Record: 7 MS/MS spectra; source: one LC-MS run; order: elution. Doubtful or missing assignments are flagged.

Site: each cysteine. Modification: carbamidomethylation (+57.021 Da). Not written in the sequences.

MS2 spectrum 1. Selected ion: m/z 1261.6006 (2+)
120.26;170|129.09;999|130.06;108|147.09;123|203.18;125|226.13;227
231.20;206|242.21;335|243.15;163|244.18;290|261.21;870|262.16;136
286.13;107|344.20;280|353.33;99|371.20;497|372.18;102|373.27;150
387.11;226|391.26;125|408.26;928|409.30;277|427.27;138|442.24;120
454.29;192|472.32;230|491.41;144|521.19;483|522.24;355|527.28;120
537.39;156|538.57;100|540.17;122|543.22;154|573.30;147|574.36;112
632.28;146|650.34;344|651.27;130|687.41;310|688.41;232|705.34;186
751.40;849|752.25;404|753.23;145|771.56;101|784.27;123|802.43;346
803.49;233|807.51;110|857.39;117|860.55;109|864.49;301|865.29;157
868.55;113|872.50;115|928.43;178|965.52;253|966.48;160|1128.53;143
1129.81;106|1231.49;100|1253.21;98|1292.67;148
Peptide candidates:
* LKETTNN(+0.98)GQEDYYTITELFNK - fair, 80%
* LKETTN(+0.98)NGQEDYYTITELFNK - speculative, 15%
Fragment annotation, assuming the first:
120.26;170 (none)|129.09;999 (y1-H2O+)|130.06;108 (none)|147.09;123 (y1+)|203.18;125 (none)|226.13;227 (none)
231.20;206 (none)|242.21;335 (b2+)|243.15;163 (none)|244.18;290 (y2-NH3+)|261.21;870 (y2+)|262.16;136 (none)
286.13;107 (none)|344.20;280 (none)|353.33;99 (b3-H2O+)|371.20;497 (b3+)|372.18;102 (b3+ M+1)|373.27;150 (none)
387.11;226 (none)|391.26;125 (y3-NH3+)|408.26;928 (y3+)|409.30;277 (y3+ M+1)|427.27;138 (none)|442.24;120 (none)
454.29;192 (b4-H2O+)|472.32;230 (b4+)|491.41;144 (none)|521.19;483 (y4+)|522.24;355 (none)|527.28;120 (none)
537.39;156 (none)|538.57;100 (none)|540.17;122 (none)|543.22;154 (none)|573.30;147 (b5+)|574.36;112 (none)
632.28;146 (none)|650.34;344 (y5+)|651.27;130 (y5+ M+1)|687.41;310 (b6+)|688.41;232 (none)|705.34;186 (none)
751.40;849 (y6+)|752.25;404 (y6+ M+1)|753.23;145 (none)|771.56;101 (none)|784.27;123 (none)|802.43;346 (b7+)
803.49;233 (b7+ M+1)|807.51;110 (none)|857.39;117 (none)|860.55;109 (none)|864.49;301 (y7+)|865.29;157 (none)
868.55;113 (none)|872.50;115 (none)|928.43;178 (none)|965.52;253 (y8+)|966.48;160 (y8+ M+1)|1128.53;143 (y9+)
1129.81;106 (none)|1231.49;100 (b11+)|1253.21;98 (none)|1292.67;148 (none)

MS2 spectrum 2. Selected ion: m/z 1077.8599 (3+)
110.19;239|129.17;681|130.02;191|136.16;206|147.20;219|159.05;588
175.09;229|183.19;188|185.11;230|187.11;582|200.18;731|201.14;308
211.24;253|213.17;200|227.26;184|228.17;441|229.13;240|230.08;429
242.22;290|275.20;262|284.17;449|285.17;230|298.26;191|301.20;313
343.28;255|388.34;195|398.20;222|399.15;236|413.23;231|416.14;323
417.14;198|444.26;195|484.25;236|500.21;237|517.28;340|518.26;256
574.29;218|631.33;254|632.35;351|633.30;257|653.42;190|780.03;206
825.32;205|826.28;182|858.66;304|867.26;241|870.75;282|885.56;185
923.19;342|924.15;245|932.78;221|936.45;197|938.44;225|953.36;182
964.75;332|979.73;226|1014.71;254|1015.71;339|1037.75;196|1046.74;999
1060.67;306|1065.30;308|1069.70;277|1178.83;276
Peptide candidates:
* DANDTGSTDVQVALLTAQIN(+0.98)HLQGHFAEHK - tentative, 50%
* DANDTGSTDVQVALLTAQ(+0.98)INHLQGHFAEHK - speculative, 20%
* DANDTGSTDVQ(+0.98)VALLTAQINHLQGHFAEHK - speculative, 10%
Fragment annotation, assuming the first:
110.19;239 (imm(H))|129.17;681 (y1-H2O+)|130.02;191 (none)|136.16;206 (none)|147.20;219 (y1+)|159.05;588 (a2+)
175.09;229 (none)|183.19;188 (none)|185.11;230 (none)|187.11;582 (b2+)|200.18;731 (none)|201.14;308 (none)
211.24;253 (none)|213.17;200 (none)|227.26;184 (none)|228.17;441 (none)|229.13;240 (none)|230.08;429 (none)
242.22;290 (none)|275.20;262 (none)|284.17;449 (y2+)|285.17;230 (none)|298.26;191 (none)|301.20;313 (b3+)
343.28;255 (none)|388.34;195 (none)|398.20;222 (b4-H2O+)|399.15;236 (b4-NH3+)|413.23;231 (y3+)|416.14;323 (b4+)
417.14;198 (none)|444.26;195 (none)|484.25;236 (y4+)|500.21;237 (b5-NH3+)|517.28;340 (b5+)|518.26;256 (none)
574.29;218 (b6+)|631.33;254 (y5+)|632.35;351 (none)|633.30;257 (none)|653.42;190 (y17+++)|780.03;206 (none)
825.32;205 (y7+)|826.28;182 (none)|858.66;304 (none)|867.26;241 (none)|870.75;282 (none)|885.56;185 (none)
923.19;342 (y16++)|924.15;245 (none)|932.78;221 (none)|936.45;197 (y8-NH3+)|938.44;225 (none)|953.36;182 (y8+)
964.75;332 (none)|979.73;226 (y17++)|1014.71;254 (none)|1015.71;339 (none)|1037.75;196 (none)|1046.74;999 (none)
1060.67;306 (none)|1065.30;308 (none)|1069.70;277 (none)|1178.83;276 (none)

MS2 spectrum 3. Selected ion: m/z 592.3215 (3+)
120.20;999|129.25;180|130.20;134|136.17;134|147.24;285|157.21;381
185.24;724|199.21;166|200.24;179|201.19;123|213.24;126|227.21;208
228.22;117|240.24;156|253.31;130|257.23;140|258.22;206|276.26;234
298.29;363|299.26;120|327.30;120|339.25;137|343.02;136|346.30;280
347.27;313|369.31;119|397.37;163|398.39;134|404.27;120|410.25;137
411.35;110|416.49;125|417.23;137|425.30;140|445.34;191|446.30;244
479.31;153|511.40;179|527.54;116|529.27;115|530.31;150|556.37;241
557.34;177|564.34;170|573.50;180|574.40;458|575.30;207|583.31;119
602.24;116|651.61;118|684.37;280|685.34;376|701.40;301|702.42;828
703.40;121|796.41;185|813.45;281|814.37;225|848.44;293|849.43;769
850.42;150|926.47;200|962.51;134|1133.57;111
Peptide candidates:
* IAIVNMGNLFQQVAQ(+0.98)K - good, 85%
* IAIVNMGNLFQQ(+0.98)VAQK - speculative, 10%
Fragment annotation, assuming the first:
120.20;999 (imm(F))|129.25;180 (none)|130.20;134 (none)|136.17;134 (none)|147.24;285 (y1+)|157.21;381 (a2+)
185.24;724 (b2+)|199.21;166 (none)|200.24;179 (none)|201.19;123 (none)|213.24;126 (none)|227.21;208 (none)
228.22;117 (none)|240.24;156 (none)|253.31;130 (none)|257.23;140 (none)|258.22;206 (y2-H2O+)|276.26;234 (y2+)
298.29;363 (b3+)|299.26;120 (none)|327.30;120 (none)|339.25;137 (none)|343.02;136 (none)|346.30;280 (none)
347.27;313 (y3+)|369.31;119 (a4+)|397.37;163 (b4+)|398.39;134 (none)|404.27;120 (none)|410.25;137 (none)
411.35;110 (none)|416.49;125 (none)|417.23;137 (none)|425.30;140 (y7++)|445.34;191 (none)|446.30;244 (y4+)
479.31;153 (none)|511.40;179 (b5+)|527.54;116 (none)|529.27;115 (none)|530.31;150 (none)|556.37;241 (y5-H2O+)
557.34;177 (none)|564.34;170 (none)|573.50;180 (none)|574.40;458 (y5+)|575.30;207 (y5+ M+1)|583.31;119 (none)
602.24;116 (none)|651.61;118 (none)|684.37;280 (none)|685.34;376 (none)|701.40;301 (none)|702.42;828 (y6+)
703.40;121 (y6+ M+1)|796.41;185 (none)|813.45;281 (b8+)|814.37;225 (none)|848.44;293 (none)|849.43;769 (y7+)
850.42;150 (y7+ M+1)|926.47;200 (none)|962.51;134 (y8+)|1133.57;111 (y10+)

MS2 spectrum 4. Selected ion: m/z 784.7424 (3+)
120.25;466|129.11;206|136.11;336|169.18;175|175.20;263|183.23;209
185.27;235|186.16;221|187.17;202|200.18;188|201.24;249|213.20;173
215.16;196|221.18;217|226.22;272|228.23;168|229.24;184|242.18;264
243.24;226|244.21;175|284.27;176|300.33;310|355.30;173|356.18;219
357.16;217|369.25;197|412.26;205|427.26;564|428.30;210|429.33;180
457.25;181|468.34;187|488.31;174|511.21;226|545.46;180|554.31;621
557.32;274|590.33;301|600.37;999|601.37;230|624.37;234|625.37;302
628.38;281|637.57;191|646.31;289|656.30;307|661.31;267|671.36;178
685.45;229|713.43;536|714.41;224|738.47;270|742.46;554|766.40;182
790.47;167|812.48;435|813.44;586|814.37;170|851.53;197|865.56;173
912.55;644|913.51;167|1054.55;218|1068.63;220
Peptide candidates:
* (+26.02)-ITDAYAENADIANLLLAPYFK - good, 85%
Fragment annotation:
120.25;466 (imm(F))|129.11;206 (y1-H2O+)|136.11;336 (imm(Y))|169.18;175 (none)|175.20;263 (none)|183.23;209 (none)
185.27;235 (none)|186.16;221 (none)|187.17;202 (none)|200.18;188 (none)|201.24;249 (none)|213.20;173 (a2+)
215.16;196 (none)|221.18;217 (none)|226.22;272 (none)|228.23;168 (none)|229.24;184 (y3++)|242.18;264 (none)
243.24;226 (none)|244.21;175 (none)|284.27;176 (none)|300.33;310 (none)|355.30;173 (none)|356.18;219 (b3+)
357.16;217 (none)|369.25;197 (none)|412.26;205 (none)|427.26;564 (b4+)|428.30;210 (b4+ M+1)|429.33;180 (none)
457.25;181 (y3+)|468.34;187 (none)|488.31;174 (none)|511.21;226 (none)|545.46;180 (none)|554.31;621 (y4+)
557.32;274 (none)|590.33;301 (b5+)|600.37;999 (none)|601.37;230 (none)|624.37;234 (none)|625.37;302 (y5+)
628.38;281 (none)|637.57;191 (none)|646.31;289 (none)|656.30;307 (none)|661.31;267 (b6+)|671.36;178 (none)
685.45;229 (none)|713.43;536 (none)|714.41;224 (none)|738.47;270 (y6+)|742.46;554 (b14-H2O++)|766.40;182 (none)
790.47;167 (b7+)|812.48;435 (none)|813.44;586 (none)|814.37;170 (none)|851.53;197 (y7+)|865.56;173 (none)
912.55;644 (none)|913.51;167 (none)|1054.55;218 (none)|1068.63;220 (none)

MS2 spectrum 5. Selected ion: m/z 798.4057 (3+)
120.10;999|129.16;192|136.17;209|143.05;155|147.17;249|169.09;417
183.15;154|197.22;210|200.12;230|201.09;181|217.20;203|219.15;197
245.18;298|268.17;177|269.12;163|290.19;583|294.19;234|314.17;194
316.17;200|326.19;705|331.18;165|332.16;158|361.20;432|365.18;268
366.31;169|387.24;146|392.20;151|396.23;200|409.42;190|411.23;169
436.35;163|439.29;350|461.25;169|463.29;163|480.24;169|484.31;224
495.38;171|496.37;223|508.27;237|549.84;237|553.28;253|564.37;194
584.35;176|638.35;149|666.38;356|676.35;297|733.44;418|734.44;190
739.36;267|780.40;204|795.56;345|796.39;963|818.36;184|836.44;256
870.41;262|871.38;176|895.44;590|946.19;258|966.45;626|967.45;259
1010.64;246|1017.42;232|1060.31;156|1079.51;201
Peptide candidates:
* (+26.02)-AGNGLGGLSTMLSEIAVGYDNSLK - good, 90%
Fragment annotation:
120.10;999 (none)|129.16;192 (y1-H2O+)|136.17;209 (imm(Y))|143.05;155 (none)|147.17;249 (y1+)|169.09;417 (none)
183.15;154 (none)|197.22;210 (none)|200.12;230 (none)|201.09;181 (none)|217.20;203 (none)|219.15;197 (none)
245.18;298 (none)|268.17;177 (none)|269.12;163 (none)|290.19;583 (none)|294.19;234 (none)|314.17;194 (none)
316.17;200 (none)|326.19;705 (b4+)|331.18;165 (none)|332.16;158 (none)|361.20;432 (none)|365.18;268 (none)
366.31;169 (none)|387.24;146 (none)|392.20;151 (none)|396.23;200 (none)|409.42;190 (none)|411.23;169 (a5+)
436.35;163 (none)|439.29;350 (b5+)|461.25;169 (y4+)|463.29;163 (none)|480.24;169 (none)|484.31;224 (none)
495.38;171 (none)|496.37;223 (b6+)|508.27;237 (none)|549.84;237 (b12++)|553.28;253 (b7+)|564.37;194 (none)
584.35;176 (b13-H2O++)|638.35;149 (a8+)|666.38;356 (b8+)|676.35;297 (none)|733.44;418 (none)|734.44;190 (none)
739.36;267 (y6+)|780.40;204 (none)|795.56;345 (none)|796.39;963 (y7+)|818.36;184 (none)|836.44;256 (b10-H2O+)
870.41;262 (none)|871.38;176 (none)|895.44;590 (y8+)|946.19;258 (none)|966.45;626 (y9+)|967.45;259 (none)
1010.64;246 (none)|1017.42;232 (none)|1060.31;156 (none)|1079.51;201 (y10+)

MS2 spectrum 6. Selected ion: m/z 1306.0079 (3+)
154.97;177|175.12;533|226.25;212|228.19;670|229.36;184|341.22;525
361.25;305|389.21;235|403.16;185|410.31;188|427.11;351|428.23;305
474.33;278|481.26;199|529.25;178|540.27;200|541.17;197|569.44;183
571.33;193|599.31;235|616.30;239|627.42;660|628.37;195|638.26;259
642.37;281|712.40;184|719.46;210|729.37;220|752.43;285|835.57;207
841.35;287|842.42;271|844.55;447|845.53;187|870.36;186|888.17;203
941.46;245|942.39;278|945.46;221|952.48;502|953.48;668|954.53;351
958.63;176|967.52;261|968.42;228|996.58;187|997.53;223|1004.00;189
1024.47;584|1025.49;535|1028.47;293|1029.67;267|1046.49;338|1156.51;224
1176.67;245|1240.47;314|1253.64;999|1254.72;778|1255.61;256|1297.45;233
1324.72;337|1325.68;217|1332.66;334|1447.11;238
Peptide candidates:
* LNLFQLSAHPGIVQEGYDETDEIAPGAALGSLLLSVR and a sodium ion in place of a proton (+21.982 Da), position not fixed by the fragments - tentative, 40%
Fragment annotation:
154.97;177 (none)|175.12;533 (y1+)|226.25;212 (none)|228.19;670 (b2+)|229.36;184 (none)|341.22;525 (b3+)
361.25;305 (y3+)|389.21;235 (none)|403.16;185 (none)|410.31;188 (none)|427.11;351 (none)|428.23;305 (none)
474.33;278 (y4+)|481.26;199 (none)|529.25;178 (none)|540.27;200 (none)|541.17;197 (none)|569.44;183 (y5-H2O+)
571.33;193 (none)|599.31;235 (b5-NH3+)|616.30;239 (b5+)|627.42;660 (y13++)|628.37;195 (none)|638.26;259 (none)
642.37;281 (none)|712.40;184 (b6-NH3+)|719.46;210 (y15++)|729.37;220 (b6+)|752.43;285 (none)|835.57;207 (b15++)
841.35;287 (none)|842.42;271 (none)|844.55;447 (y8+)|845.53;187 (y8+ M+1)|870.36;186 (none)|888.17;203 (none)
941.46;245 (none)|942.39;278 (none)|945.46;221 (b17++)|952.48;502 (none)|953.48;668 (none)|954.53;351 (none)
958.63;176 (none)|967.52;261 (none)|968.42;228 (none)|996.58;187 (a9+)|997.53;223 (none)|1004.00;189 (none)
1024.47;584 (b9+)|1025.49;535 (none)|1028.47;293 (none)|1029.67;267 (none)|1046.49;338 (none)|1156.51;224 (none)
1176.67;245 (none)|1240.47;314 (b22++)|1253.64;999 (y13+)|1254.72;778 (y13+ M+1)|1255.61;256 (none)|1297.45;233 (none)
1324.72;337 (y14+)|1325.68;217 (y14+ M+1)|1332.66;334 (none)|1447.11;238 (y28++)

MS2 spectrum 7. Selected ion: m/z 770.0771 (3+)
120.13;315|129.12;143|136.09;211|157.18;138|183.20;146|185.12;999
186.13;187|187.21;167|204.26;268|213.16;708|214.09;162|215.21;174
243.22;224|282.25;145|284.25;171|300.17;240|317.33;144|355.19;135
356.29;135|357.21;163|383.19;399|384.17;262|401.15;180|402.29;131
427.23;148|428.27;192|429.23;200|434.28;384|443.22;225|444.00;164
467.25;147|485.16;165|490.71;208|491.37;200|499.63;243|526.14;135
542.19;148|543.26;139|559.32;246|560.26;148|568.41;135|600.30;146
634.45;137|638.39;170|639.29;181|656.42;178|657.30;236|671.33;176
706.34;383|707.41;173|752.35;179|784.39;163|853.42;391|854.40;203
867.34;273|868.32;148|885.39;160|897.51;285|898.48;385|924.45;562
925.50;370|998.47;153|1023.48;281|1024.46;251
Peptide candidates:
* (+26.02)-SVSTPSAQTLSSLVAFFNQLGK - fair, 80%
Fragment annotation:
120.13;315 (imm(F))|129.12;143 (y1-H2O+)|136.09;211 (none)|157.18;138 (none)|183.20;146 (none)|185.12;999 (a2+)
186.13;187 (none)|187.21;167 (none)|204.26;268 (y2+)|213.16;708 (b2+)|214.09;162 (none)|215.21;174 (none)
243.22;224 (none)|282.25;145 (none)|284.25;171 (none)|300.17;240 (b3+)|317.33;144 (y3+)|355.19;135 (none)
356.29;135 (none)|357.21;163 (none)|383.19;399 (b4-H2O+)|384.17;262 (none)|401.15;180 (b4+)|402.29;131 (none)
427.23;148 (y4-H2O+ or y7++)|428.27;192 (y4-NH3+)|429.23;200 (none)|434.28;384 (none)|443.22;225 (none)|444.00;164 (none)
467.25;147 (none)|485.16;165 (none)|490.71;208 (none)|491.37;200 (none)|499.63;243 (none)|526.14;135 (none)
542.19;148 (none)|543.26;139 (none)|559.32;246 (y5+)|560.26;148 (none)|568.41;135 (none)|600.30;146 (none)
634.45;137 (b13-H2O++)|638.39;170 (none)|639.29;181 (none)|656.42;178 (none)|657.30;236 (none)|671.33;176 (none)
706.34;383 (y6+)|707.41;173 (y6+ M+1)|752.35;179 (none)|784.39;163 (b8+)|853.42;391 (y7+)|854.40;203 (y7+ M+1)
867.34;273 (none)|868.32;148 (none)|885.39;160 (b9+)|897.51;285 (none)|898.48;385 (none)|924.45;562 (y8+)
925.50;370 (y8+ M+1)|998.47;153 (b10+)|1023.48;281 (y9+)|1024.46;251 (none)

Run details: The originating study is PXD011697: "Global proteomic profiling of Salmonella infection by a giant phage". Sample from Salmonella phage SPN3US. Recorded for this sample: material: cells; medium: M9CA medium with glucose. The peptides result from digestion with trypsin. Mass spectrometer: Orbitrap Fusion Lumos. MS2 resolution: low (0.5 m/z tolerance).